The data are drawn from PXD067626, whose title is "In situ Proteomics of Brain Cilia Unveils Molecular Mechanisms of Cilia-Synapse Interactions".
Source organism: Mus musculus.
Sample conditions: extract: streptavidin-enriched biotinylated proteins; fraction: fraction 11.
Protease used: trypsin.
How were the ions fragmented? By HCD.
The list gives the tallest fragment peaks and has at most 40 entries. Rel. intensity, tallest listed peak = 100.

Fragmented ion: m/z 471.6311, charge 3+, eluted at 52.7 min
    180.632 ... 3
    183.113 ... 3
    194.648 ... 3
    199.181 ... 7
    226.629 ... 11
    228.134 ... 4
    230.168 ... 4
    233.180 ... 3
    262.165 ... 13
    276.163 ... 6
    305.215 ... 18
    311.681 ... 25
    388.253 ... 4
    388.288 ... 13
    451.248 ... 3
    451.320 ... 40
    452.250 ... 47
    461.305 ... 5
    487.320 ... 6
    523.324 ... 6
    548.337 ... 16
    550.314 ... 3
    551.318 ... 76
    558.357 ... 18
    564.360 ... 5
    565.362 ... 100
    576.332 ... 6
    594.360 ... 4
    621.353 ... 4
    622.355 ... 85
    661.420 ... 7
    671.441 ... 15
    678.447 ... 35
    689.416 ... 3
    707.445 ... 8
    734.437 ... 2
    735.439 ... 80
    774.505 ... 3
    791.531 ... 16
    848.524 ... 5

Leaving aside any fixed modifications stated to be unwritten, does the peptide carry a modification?
Yes, list a TMTpro tag on the N-terminus, oxidation on M1 and a TMTpro tag on K7.

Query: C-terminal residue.
K, lysine.

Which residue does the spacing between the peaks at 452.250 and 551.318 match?
With a residue mass of 99.068, valine (V) matches the gap of 99.068.

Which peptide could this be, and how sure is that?
#1 [+304.2071]-M[+15.9949]VALLNK[+304.2071] [confident]

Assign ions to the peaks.
565.362 = y2 | 622.355 = b3 | 735.439 = b4 | 551.318 = b2 | 452.250 = b1 | 451.320 = y1 | 678.447 = y3 | 558.357 = b3-CH4SO | 305.215 = whole tag | 548.337 = y2-NH3 | 791.531 = y4 | 671.441 = b4-CH4SO | 707.445 = a4 | 661.420 = y3-NH3 | 523.324 = a2 | 487.320 = b2-CH4SO | 848.524 = b5 | 594.360 = a3 | 228.134 = LN internal | 774.505 = y4-NH3

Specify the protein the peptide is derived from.
Catenin beta-1 (Ctnnb1, Q02248), residues 282 to 288.